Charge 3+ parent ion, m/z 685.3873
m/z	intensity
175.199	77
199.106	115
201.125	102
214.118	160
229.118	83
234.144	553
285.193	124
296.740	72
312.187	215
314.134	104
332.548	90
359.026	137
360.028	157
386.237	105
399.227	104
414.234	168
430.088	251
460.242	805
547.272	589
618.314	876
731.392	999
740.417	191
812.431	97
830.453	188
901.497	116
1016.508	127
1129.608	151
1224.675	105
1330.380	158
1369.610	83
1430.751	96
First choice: GVGVTPLTSILDAVLASPESK 0.99
Monoisotopic mass: 2053.1307 Da; Precursor error: +4.6 ppm; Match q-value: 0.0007; Observed mass: 2053.140 Da
Matched peaks:
m/z 234.144: y2 +SK
m/z 460.242: y4 +PE
m/z 547.272: y5 +S
m/z 618.314: y6 +A
m/z 731.392: y7 +L
m/z 830.453: y8 +V
m/z 901.497: y9 +A
m/z 1129.608: y11 +LD
m/z 214.118: b3 +GVG
m/z 414.234: b5 +VT
m/z 1224.675: b13
m/z 386.237: a5
m/z 199.106: int TP
m/z 201.125: int VT
m/z 229.118: int LD
m/z 314.134: int SPE

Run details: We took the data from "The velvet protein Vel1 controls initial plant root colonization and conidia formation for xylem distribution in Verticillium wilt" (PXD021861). Organism: Verticillium dahliae JR2. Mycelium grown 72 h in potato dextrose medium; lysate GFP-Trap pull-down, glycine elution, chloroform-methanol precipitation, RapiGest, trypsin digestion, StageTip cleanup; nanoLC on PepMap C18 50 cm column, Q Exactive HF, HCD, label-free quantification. The sample: strain: JR2; material: mycelium; medium: potato dextrose medium; time: 72 h growth; extract: GFP-Trap affinity pull-down. Proteolysis was carried out with trypsin. Measurements were performed with Q Exactive HF as the instrument. Note that fragments of known charge are reported as if singly charged.